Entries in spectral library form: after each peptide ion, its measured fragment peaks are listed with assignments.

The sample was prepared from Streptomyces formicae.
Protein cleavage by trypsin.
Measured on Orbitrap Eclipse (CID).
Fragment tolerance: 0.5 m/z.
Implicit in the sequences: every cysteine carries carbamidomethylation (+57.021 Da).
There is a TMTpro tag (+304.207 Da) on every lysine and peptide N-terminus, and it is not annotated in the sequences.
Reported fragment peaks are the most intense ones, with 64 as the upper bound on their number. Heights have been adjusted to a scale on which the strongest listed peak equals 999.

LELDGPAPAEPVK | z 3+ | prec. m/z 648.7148
<pre>
1298.7 | 65 b10+ isotope
1297.7 | 133 b10+
1169.7 | 20 y9+
1168.7 | 29 b9+
1001.5 | 312 b7+ isotope
1000.6 | 999 b7+
999.6 | 44
983.5 | 72 b7-H2O+ isotope
982.5 | 195 b7-H2O+
945.5 | 25 y6+ isotope
944.6 | 83 y6+
832.5 | 49 b5+
777.4 | 25 y4+ isotope
776.5 | 106 y4+
775.5 | 59 b4+
747.9 | 16
747.4 | 41
660.4 | 53 b3+
639.8 | 64
638.3 | 28
636.6 | 17
633.2 | 25
631.0 | 26
629.4 | 70 y3-H2O+
628.1 | 20
613.5 | 35
604.4 | 18
585.3 | 88
584.8 | 147 b9++
576.3 | 22
575.7 | 55
571.4 | 18
565.5 | 21
560.4 | 33
550.3 | 61 y2+
549.8 | 20
549.3 | 57 b8++
547.5 | 16
540.3 | 23 b8-H2O++
523.3 | 39
501.3 | 25
500.8 | 82 b7++
491.6 | 27
473.3 | 262
472.7 | 848 y6++
472.4 | 40
472.1 | 30
466.3 | 17
465.3 | 52 b6++
463.8 | 22 y6-H2O++
456.3 | 38 b6-H2O++
452.3 | 89 y1+ isotope
451.3 | 646 y1+
450.3 | 31
418.3 | 60 b1+
389.2 | 19
388.7 | 36
388.3 | 26
324.7 | 54
324.2 | 240 y3++
316.1 | 16
299.1 | 27
298.1 | 344
270.1 | 22
</pre>
Chance of being right: 99%

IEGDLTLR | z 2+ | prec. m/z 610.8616
<pre>
1067.5 | 27
1066.6 | 262
1065.6 | 310
1064.6 | 258
1063.6 | 355
1062.6 | 156
1061.6 | 120
1060.6 | 421
1059.6 | 68
1046.7 | 126 b7+
1028.5 | 47 b7-H2O+
991.6 | 85
989.6 | 27
933.5 | 148 b6+
916.4 | 31
915.7 | 36
915.4 | 47
835.4 | 28
832.5 | 86 b5+
830.4 | 44
803.4 | 161 y7+
774.1 | 601
773.4 | 214
772.9 | 44
720.3 | 47 b4+ isotope
719.4 | 942 b4+
716.4 | 54
715.8 | 34
674.4 | 86 y6+
621.4 | 51
620.5 | 32
604.8 | 39
602.4 | 28
601.8 | 205 precursor-H2O++
601.2 | 48
600.2 | 62 y5-NH3+
599.3 | 36 y5-H2O+
598.8 | 43
593.4 | 38
591.0 | 25
590.0 | 42
589.4 | 29
588.8 | 86
588.4 | 31
584.8 | 59
584.4 | 68
575.9 | 33
547.3 | 101 b2+
537.3 | 30
503.2 | 56 y4+ isotope
502.3 | 999 y4+
492.7 | 28
486.2 | 31
467.4 | 48
458.2 | 87
451.3 | 49
446.6 | 25
418.3 | 153 b1+
390.2 | 40 a1+
372.2 | 26 y3-NH3+
284.1 | 45
257.2 | 26
256.1 | 63
230.1 | 26
</pre>
Chance of being right: 99%